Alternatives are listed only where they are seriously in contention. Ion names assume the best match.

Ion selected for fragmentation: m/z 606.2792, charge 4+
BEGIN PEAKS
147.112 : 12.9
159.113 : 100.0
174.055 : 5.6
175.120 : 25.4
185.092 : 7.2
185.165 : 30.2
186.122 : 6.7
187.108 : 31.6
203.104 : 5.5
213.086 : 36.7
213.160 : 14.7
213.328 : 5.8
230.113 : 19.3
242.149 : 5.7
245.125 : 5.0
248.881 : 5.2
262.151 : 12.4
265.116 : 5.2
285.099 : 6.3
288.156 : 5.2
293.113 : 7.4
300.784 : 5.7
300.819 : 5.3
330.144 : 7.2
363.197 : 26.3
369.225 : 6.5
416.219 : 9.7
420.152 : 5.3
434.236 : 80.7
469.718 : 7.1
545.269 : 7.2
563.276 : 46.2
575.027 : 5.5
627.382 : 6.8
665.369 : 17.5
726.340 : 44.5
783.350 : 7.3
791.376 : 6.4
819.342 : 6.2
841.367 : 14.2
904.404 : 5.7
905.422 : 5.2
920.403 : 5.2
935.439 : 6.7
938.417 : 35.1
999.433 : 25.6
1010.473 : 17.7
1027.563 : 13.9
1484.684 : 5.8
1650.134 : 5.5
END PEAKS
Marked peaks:
mz,ion
175.120,y1 +R
262.151,y2 +S
363.197,y3 +T
434.236,y4 +A
563.276,y5 +E
726.340,y6 +Y
841.367,y7 +D
938.417,y8 +P
469.718,y8^2
187.108,b2 +SV
288.156,b3 +T
416.219,b4 +Q
1484.684,b13
791.376,b14^2 +P
245.125,y2-17
545.269,y5-18
920.403,y8-18
159.113,a2
185.092,int(PD-28)
186.122,int(GK)
213.086,int(PD)
230.113,int(TQ)
242.149,int(QL)
293.113,int(YE)
Candidates:
  SVTQLHGKEDC[Carbamidomethyl]TQPDYEATSR, probability 0.99
Mods: carbamidomethylation on C11
Elemental formula: C99H156N30O39S
Calculated monoisotopic mass: 2421.0867 Da
Matched intensity: 69%
Backbone bonds with an ion: 11 of 20
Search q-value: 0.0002
From protein: Hydroxyproline dehydrogenase (Prodh2, Q2V057)
Residues: 313-333
Observed mass: 2421.088 Da
Order not fixed by the main ion series: S1-V2, L5-Q13

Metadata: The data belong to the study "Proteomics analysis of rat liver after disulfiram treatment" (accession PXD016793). The biological material was derived from Rattus norvegicus. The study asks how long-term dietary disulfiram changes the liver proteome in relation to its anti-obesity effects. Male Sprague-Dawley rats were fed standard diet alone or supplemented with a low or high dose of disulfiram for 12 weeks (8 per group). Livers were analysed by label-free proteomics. The peptides come from proteins digested with trypsin. The instrument was Q Exactive, and the fragmentation method was HCD.